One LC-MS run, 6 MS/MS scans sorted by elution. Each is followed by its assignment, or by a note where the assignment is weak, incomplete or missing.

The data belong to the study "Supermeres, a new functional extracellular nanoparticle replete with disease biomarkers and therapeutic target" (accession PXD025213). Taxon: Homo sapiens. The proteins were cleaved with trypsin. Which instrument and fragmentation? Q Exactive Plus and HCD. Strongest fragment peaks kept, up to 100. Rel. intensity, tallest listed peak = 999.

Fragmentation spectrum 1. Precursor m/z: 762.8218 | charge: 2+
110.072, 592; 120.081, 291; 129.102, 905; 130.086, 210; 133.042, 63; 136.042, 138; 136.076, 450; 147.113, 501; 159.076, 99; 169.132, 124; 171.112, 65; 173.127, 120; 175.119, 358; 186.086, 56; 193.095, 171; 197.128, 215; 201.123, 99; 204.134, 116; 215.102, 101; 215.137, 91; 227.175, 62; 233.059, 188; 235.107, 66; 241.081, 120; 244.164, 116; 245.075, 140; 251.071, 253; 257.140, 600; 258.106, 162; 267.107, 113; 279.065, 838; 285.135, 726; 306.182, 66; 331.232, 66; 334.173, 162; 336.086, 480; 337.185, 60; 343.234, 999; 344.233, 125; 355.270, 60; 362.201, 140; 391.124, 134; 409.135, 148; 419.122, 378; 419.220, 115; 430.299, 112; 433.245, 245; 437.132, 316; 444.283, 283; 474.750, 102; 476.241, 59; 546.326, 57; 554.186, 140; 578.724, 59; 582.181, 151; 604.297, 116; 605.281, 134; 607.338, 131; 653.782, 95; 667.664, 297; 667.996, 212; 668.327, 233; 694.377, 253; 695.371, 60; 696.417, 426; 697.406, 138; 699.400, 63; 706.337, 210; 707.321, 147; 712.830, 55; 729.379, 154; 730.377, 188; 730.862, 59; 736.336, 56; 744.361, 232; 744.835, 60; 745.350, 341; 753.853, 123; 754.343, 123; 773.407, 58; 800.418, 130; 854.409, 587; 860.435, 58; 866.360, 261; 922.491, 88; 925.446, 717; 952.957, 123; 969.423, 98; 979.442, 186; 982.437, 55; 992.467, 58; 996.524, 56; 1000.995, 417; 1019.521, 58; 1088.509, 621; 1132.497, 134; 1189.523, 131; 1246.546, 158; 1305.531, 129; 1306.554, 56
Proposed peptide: M[+31.9898]DGTYAC[+57.0215]SYTPVK, 0.85 or anything else, 0.15
Modifications: dioxidation on M1 and carbamidomethylation on C7
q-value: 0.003
Protein: Filamin-B (FLNB, O75369)
Neutral mass: 1523.629 Da
Labelled peaks: y(1)-H2O 129.102; y(1)-NH3 130.086; imm. C(cam) 133.042; a(1) 136.042; imm. Y 136.076; y(1) 147.113; a(2) 251.071; b(2) 279.065; b(3) 336.086; y(3) 343.234; b(4)-H2O 419.122; b(4) 437.132; y(4) 444.283; y(6) 694.377; y(7) 854.409; y(8) 925.446; y(9) 1088.509

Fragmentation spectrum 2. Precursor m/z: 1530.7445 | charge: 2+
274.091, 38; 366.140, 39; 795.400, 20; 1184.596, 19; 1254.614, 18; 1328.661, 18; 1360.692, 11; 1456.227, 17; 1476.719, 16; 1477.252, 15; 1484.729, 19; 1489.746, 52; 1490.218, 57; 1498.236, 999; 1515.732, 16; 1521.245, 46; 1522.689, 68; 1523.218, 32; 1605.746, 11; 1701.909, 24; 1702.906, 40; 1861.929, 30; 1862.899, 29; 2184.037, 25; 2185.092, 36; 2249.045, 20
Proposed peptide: GGPEVQQVPAGERPLWFIC[+57.0215]SGM[+15.9949]GTQWR isolated at M+1, 0.45 or anything else, 0.55
Neutral mass: 3059.474 Da (M+1 peak)
Labelled peaks: b(8) 795.400; parent-CH4SO++ 1498.236; parent-H2O++ 1521.245; b(21)-NH3 2249.045

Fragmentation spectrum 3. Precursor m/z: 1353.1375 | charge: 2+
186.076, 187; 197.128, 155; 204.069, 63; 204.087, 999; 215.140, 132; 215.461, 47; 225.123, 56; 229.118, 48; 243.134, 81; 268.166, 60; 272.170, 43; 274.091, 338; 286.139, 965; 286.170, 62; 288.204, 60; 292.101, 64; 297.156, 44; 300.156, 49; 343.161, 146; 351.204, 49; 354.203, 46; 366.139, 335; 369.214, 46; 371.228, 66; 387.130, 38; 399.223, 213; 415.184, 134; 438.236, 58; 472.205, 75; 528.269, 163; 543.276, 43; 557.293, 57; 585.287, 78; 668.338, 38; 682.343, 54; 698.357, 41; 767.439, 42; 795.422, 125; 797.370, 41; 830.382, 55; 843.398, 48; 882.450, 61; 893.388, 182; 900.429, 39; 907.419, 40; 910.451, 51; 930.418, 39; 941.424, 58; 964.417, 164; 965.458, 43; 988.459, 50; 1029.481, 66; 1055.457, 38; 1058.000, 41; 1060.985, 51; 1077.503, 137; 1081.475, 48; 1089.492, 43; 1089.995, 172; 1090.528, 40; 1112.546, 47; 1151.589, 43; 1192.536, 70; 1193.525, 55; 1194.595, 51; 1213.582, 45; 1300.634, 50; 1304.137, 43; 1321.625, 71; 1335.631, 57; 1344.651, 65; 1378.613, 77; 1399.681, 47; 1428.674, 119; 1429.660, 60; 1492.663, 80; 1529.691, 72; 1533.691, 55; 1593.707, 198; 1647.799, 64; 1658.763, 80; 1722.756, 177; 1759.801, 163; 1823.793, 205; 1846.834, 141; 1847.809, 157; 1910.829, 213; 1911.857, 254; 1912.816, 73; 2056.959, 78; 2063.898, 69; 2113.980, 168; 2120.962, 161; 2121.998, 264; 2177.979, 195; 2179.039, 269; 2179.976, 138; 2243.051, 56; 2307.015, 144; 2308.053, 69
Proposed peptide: GVEIEGPLSTETNWDIAH[+57.0215]M[+15.9949]ISGFE, 0.65 or anything else, 0.35
Neutral mass: 2704.260 Da
Labelled peaks: int(GPL) 268.166; b(3) 286.139; int(IEG) 300.156; a(4) 371.228; b(4) 399.223; b(5) 528.269; a(6) 557.293; b(6) 585.287; b(7) 682.343; b(8) 795.422; b(9) 882.450; y(7) 893.388; y(8) 964.417; y(18)++ 1060.985; y(9) 1077.503; y(19)++ 1089.492; b(11) 1112.546; y(10) 1192.536; b(12) 1213.582; y(11) 1378.613; y(12) 1492.663; y(13) 1593.707; y(14) 1722.756; y(15)-CH4SO 1759.801; y(15) 1823.793; y(16)-CH4SO 1846.834; y(16) 1910.829; y(18)-CH4SO 2056.959; y(19)-CH4SO 2113.980; y(18) 2120.962; y(19) 2177.979; y(20) 2307.015

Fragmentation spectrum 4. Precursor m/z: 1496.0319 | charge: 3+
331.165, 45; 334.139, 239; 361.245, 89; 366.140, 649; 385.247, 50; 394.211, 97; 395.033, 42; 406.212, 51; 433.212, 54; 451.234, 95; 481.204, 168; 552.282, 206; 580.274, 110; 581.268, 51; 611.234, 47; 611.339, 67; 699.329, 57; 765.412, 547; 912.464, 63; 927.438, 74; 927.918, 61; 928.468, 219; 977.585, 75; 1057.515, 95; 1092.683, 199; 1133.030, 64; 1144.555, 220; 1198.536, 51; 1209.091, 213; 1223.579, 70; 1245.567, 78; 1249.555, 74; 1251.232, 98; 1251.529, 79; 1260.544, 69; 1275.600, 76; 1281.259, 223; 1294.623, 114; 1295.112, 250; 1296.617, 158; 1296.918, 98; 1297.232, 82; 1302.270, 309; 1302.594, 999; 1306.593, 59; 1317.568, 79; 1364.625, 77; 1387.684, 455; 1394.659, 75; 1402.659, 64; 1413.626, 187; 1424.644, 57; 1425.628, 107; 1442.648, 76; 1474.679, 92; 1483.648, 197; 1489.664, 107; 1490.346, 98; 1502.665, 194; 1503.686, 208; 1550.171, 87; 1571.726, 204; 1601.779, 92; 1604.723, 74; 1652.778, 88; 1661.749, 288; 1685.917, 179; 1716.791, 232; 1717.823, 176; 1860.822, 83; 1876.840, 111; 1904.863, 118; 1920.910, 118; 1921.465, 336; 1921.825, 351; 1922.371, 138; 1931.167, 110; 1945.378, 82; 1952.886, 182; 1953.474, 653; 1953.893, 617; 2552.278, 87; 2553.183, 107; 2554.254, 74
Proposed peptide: VFFGEPGPWFNQLDM[+15.9949]DGDKTSVFHDVDGSVSEYPGSYLTK isolated at M+2, 0.80 or VFFGEPGPWFN[+0.9840]QLDM[+15.9949]DGDKTSVFHDVDGSVSEYPGSYLTK isolated at M+1, 0.10 or anything else, 0.10
Either deamidation, or the instrument picked a heavier isotope.
Protein: Cell migration-inducing and hyaluronan-binding protein (CEMIP, Q8WUJ3)
Neutral mass: 4485.074 Da (M+2 peak)
Labelled peaks (first sequence): int(FGE) 334.139; y(3) 361.245; b(3) 394.211; b(4) 451.234; a(5) 552.282; b(5) 580.274; y(5) 611.339; int(PGPWFN) 699.329; y(7) 765.412; y(17)++ 927.438; y(8) 928.468; y(9) 1057.515; y(10) 1144.555; y(24)++ 1294.623; y(13) 1387.684; y(26)++ 1425.628; parent-NH3+++ 1489.664; y(15) 1601.779; b(30)-H2O++ 1661.749; y(16) 1716.791; y(35)++ 1952.886

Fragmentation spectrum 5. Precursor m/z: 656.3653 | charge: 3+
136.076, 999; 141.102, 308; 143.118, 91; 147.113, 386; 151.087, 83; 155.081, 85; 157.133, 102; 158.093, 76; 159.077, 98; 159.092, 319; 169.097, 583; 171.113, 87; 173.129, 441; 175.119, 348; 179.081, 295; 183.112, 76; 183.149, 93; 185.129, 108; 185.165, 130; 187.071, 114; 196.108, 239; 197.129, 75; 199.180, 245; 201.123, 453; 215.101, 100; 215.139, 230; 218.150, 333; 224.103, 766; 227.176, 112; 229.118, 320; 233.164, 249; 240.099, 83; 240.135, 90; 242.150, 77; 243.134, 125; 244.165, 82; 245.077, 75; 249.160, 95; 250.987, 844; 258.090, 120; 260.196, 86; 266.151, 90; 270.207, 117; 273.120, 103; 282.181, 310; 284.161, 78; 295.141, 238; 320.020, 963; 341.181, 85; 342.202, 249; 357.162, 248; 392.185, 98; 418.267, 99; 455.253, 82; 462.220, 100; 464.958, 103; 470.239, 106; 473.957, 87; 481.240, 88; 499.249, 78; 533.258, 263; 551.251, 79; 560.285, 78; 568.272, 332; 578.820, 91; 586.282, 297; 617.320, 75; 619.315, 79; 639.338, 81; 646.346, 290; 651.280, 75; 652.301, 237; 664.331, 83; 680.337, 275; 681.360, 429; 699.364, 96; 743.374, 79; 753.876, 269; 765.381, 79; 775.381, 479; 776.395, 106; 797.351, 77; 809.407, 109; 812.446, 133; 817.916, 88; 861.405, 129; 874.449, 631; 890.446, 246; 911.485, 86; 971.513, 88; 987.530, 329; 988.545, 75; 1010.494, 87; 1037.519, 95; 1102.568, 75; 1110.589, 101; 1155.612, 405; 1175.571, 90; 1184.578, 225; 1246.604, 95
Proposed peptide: [+42.0106]-QLSQSLLPAIVELAEDAK, 0.90
Modifications: acetylation on the N-terminus
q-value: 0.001
Neutral mass: 1966.074 Da
Labelled peaks: y(1) 147.113; y(2)-NH3 201.123; y(2) 218.150; b(2)-H2O 266.151; int(LPA) 282.181; b(2) 284.161; int(IVE) 342.202; y(4) 462.220; b(4)-H2O 481.240; b(4) 499.249; y(5) 533.258; b(5)-H2O 568.272; b(5) 586.282; y(6) 646.346; b(6)-H2O 681.360; b(6) 699.364; y(7) 775.381; b(7) 812.446; y(8) 874.449; y(9) 987.530; y(11) 1155.612

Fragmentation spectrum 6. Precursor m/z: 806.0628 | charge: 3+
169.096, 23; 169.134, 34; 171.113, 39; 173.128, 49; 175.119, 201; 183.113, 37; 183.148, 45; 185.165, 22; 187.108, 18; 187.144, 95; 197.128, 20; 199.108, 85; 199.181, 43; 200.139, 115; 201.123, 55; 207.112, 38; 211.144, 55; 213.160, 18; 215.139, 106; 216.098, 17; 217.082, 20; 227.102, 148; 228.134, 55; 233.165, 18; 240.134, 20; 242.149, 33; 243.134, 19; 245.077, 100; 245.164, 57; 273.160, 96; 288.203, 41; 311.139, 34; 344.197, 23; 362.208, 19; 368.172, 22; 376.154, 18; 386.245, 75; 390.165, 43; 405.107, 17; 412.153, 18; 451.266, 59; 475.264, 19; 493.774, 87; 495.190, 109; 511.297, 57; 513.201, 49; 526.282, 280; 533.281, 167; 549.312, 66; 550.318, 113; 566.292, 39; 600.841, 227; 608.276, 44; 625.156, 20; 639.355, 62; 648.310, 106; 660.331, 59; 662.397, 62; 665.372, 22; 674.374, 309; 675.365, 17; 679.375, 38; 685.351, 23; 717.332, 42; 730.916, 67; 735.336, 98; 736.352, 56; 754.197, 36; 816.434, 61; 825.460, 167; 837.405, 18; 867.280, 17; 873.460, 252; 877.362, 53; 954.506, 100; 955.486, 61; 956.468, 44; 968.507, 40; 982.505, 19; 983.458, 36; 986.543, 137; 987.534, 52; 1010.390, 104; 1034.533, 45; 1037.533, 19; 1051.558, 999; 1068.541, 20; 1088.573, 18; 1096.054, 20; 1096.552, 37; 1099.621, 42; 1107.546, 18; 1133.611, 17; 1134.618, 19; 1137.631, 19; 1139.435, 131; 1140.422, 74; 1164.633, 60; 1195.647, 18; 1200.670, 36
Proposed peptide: [+26.0157]-VFIM[+15.9949]DSC[+57.0215]DELIPEYLNFIR, 0.90
Modifications: an acetaldehyde adduct on the N-terminus, oxidation on M4 and carbamidomethylation on C7
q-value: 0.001
Protein: Heat shock protein HSP 90-beta (HSP90AB1, P08238)
Neutral mass: 2415.167 Da
Labelled peaks: y(1) 175.119; int(IP-CO) 183.148; int(PE-CO) 199.108; int(LN-CO) 200.139; int(IP) 211.144; int(EL-CO) 215.139; int(DE-CO) 217.082; int(PE) 227.102; int(LN) 228.134; int(EL) 243.134; int(DE) 245.077; a(2) 245.164; b(2) 273.160; y(2) 288.203; int(IM[+15.9949]D) 376.154; b(3) 386.245; int(PEY) 390.165; int(C[+57.0215]DE) 405.107; y(8)++ 526.282; b(4) 533.281; y(4) 549.312; y(10)++ 639.355; b(5) 648.310; y(5) 662.397; b(6)-H2O 717.332; b(6) 735.336; y(6) 825.460; b(7)-H2O 877.362; y(7) 954.506; b(8) 1010.390; y(8)-NH3 1034.533; y(8) 1051.558; b(9) 1139.435; y(9) 1164.633